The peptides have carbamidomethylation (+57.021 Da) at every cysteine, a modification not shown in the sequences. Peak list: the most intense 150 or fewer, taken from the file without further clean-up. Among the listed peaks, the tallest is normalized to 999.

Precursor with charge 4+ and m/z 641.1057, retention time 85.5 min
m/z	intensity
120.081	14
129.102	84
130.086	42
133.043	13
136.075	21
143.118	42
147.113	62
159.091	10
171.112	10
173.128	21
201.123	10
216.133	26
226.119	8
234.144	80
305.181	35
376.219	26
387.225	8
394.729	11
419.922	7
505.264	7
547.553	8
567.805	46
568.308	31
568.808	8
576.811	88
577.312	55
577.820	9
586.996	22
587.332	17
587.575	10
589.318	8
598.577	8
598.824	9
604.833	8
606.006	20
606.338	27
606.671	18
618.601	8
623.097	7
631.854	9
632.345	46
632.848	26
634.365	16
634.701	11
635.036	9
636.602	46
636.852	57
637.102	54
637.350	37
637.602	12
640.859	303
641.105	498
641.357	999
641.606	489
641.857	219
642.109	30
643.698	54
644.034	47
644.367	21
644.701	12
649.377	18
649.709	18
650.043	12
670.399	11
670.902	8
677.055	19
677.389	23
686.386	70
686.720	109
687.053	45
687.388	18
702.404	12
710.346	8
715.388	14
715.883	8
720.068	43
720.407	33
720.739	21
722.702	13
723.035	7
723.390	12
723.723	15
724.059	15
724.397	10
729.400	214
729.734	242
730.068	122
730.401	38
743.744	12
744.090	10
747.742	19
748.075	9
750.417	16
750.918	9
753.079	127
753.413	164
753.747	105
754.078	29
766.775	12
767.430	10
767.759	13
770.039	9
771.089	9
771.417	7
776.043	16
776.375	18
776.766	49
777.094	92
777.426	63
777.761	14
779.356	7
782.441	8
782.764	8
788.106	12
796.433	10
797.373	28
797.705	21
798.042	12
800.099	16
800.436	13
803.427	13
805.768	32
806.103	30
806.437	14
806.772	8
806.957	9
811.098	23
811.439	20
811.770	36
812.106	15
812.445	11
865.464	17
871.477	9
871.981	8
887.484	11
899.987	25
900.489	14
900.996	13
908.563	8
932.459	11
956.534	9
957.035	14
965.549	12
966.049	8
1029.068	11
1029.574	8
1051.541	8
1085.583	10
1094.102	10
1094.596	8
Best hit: LSRQFRSIIRVCIEGLQEAASK - 99%
Modifications: only the fixed ones
Monoisotopic mass: 2560.3908 Da
Mass error: +1.1 ppm
Matched intensity: 77%
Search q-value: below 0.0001
Source protein: Nuclear pore complex protein Nup85 (LOC113492237, A0A7E5VAW0)
Position in protein: 111-132
Observed mass: 2560.394 Da
Stretches of unproven order: L1-S2, R3-F5, S7-R10, V11-I13
Ion assignments: 120.081: imm(F), 129.102: y1-18, 130.086: y1-17, 133.043: imm(C(cam)), 143.118: internal-GL-28, 147.113: y1, 171.112: internal-GL, 173.128: a2, 201.123: b2, 216.133: y2-18, 234.144: y2, 305.181: y3, 376.219: y4, 394.729: b6^2, 419.922: b10^3, 505.264: y5, 586.996: b14^3, 587.332: b14^3 isotope, 606.006: b15^3, 606.338: b15^3 isotope, 606.671: b15^3 2nd isotope, 632.345: b5, 636.602: precursor-18^4, 636.852: precursor-17^4, 637.102: precursor-17^4 isotope, 637.350: precursor-17^4 2nd isotope, 637.602: precursor-17^4 3rd isotope, 641.105: precursor^4, 641.357: precursor^4 isotope, 641.606: precursor^4 2nd isotope, 641.857: precursor^4 3rd isotope, 643.698: b16^3, 644.034: b16^3 isotope, 644.367: b16^3 2nd isotope, 644.701: b16^3 3rd isotope, 670.399: b11-17^2, 670.902: b11-17^2 isotope, 686.386: b17^3, 686.720: b17^3 isotope, 687.053: b17^3 2nd isotope, 687.388: b17^3 3rd isotope, 729.400: b18^3, 729.734: b18^3 isotope, 730.068: b18^3 2nd isotope, 730.401: b18^3 3rd isotope, 750.417: b12-17^2, 750.918: b12-17^2 isotope, 753.079: b19^3, 753.413: b19^3 isotope, 753.747: b19^3 2nd isotope, 754.078: b19^3 3rd isotope, 776.766: b20^3, 777.094: b20^3 isotope, 777.426: b20^3 2nd isotope, 777.761: b20^3 3rd isotope, 803.427: y8, 805.768: b21^3, 806.103: b21^3 isotope, 806.437: b21^3 2nd isotope, 806.772: b21^3 3rd isotope, 806.957: b13-17^2, 871.477: b14-17^2, 871.981: b14-17^2 isotope, 887.484: y16^2, 899.987: b15-17^2, 900.489: b15-17^2 isotope, 900.996: b15-17^2 2nd isotope, 932.459: y9, 956.534: b16-17^2, 957.035: b16-17^2 isotope, 1029.068: b17^2, 1029.574: b17^2 isotope

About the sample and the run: Sample source (organism): Trichoplusia ni. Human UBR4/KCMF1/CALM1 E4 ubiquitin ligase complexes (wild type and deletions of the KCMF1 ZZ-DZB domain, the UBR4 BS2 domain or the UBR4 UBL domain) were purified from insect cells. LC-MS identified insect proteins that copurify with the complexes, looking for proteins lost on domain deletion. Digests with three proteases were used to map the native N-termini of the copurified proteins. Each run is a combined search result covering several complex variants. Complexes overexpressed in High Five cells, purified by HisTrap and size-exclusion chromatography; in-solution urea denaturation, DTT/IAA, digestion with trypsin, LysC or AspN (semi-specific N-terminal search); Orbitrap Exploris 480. Sample details: strain: High Five cells; material: purified recombinant human UBR4/KCMF1/CALM1 complex with copurified insect proteins; extract: HisTrap affinity and size-exclusion purification. The sample was digested using trypsin. Acquisition details: instrument Orbitrap Exploris 480, fragmentation HCD.